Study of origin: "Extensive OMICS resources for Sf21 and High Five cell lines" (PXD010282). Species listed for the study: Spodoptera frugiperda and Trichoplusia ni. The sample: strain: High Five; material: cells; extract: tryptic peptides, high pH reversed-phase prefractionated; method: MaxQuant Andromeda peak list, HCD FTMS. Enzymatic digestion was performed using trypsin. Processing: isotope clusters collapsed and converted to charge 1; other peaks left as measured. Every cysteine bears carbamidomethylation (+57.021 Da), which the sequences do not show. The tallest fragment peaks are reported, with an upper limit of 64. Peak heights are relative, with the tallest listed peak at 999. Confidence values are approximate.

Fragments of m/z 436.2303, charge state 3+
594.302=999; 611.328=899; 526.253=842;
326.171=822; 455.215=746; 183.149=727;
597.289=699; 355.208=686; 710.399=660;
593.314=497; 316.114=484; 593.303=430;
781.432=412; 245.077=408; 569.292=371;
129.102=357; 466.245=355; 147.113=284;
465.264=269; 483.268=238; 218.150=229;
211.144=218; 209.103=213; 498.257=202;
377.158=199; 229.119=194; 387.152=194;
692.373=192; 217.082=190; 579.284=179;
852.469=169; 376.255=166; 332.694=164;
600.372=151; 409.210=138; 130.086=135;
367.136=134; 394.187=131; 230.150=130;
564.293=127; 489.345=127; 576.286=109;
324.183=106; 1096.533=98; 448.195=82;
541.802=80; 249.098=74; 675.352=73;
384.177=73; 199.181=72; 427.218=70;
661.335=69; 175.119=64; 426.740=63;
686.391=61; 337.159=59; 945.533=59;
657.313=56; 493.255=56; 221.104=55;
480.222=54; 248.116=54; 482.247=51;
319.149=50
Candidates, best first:
* PLDEAAVQQHAK	firm, 99%
Modifications: none
Chemical formula: C56H91N17O19
Mass error: +1.0 ppm
Explained intensity: 75%
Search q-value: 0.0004
Source protein: transketolase (LOC113499721, A0A7E5W6G7)
Position in protein: 539-550
Taxon: Trichoplusia ni
Order not fixed by the main ion series: P1-L2
Ion assignments:
y5-NH3 594.302
y5 611.328
b5 526.253
b3 326.171
b4 455.215
a2 183.149
b6 597.289
y3 355.208
y6 710.399
int(DEA) 316.114
y7 781.432
int(DE) 245.077
a6 569.292
y1-H2O 129.102
y4-NH3 466.245
y1 147.113
y4 483.268
y2 218.150
b2 211.144
int(HA) 209.103
a5 498.257
int(LD) 229.119
int(DEAA) 387.152
int(DE-CO) 217.082
b6-H2O 579.284
y8 852.469
y1-NH3 130.086
y10 1096.533
a4 427.218
y8(2+) 426.740
int(VQQH) 493.255